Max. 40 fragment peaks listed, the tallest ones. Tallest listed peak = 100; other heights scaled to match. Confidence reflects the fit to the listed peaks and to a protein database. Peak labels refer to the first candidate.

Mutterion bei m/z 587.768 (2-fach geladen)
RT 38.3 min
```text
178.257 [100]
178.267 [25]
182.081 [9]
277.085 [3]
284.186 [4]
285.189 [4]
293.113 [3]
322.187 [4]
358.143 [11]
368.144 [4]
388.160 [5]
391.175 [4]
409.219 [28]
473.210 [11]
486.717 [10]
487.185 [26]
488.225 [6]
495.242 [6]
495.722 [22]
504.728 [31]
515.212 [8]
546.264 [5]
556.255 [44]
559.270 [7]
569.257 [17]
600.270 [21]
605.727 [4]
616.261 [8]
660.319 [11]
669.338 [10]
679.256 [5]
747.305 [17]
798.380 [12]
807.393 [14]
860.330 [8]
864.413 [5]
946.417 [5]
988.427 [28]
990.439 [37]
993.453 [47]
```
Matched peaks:
182.08  y1+ +Y
368.14  y3+ +GE
515.21  y4+ +F
616.26  y5+ +T
860.33  y7+ +DE
988.43  y8+ +K
559.27  b5+
660.32  b6+ +T
807.39  b7+ +F
864.41  b8+ +G
993.45  b9+ +E
293.11  y2-H2O+
488.23  b9-H2O++
Match: SVKDETFGEY - confident, 99%
PTMs: none
Elemental formula: C52H75N11O20
Monoisotopic mass: 1173.5190 Da
Organism: Homo sapiens
Neutral mass: 1173.521 Da
Stretches of unproven order: S1-V2, D4-E5

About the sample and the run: Taxon: Homo sapiens. Experimental condition: material: brain tumor tissue; clinical group: medulloblastoma; extract: HLA class I immunoprecipitation (W6/32). The peptides were analyzed without enzymatic digestion. Instrument: Orbitrap Fusion Lumos, CID.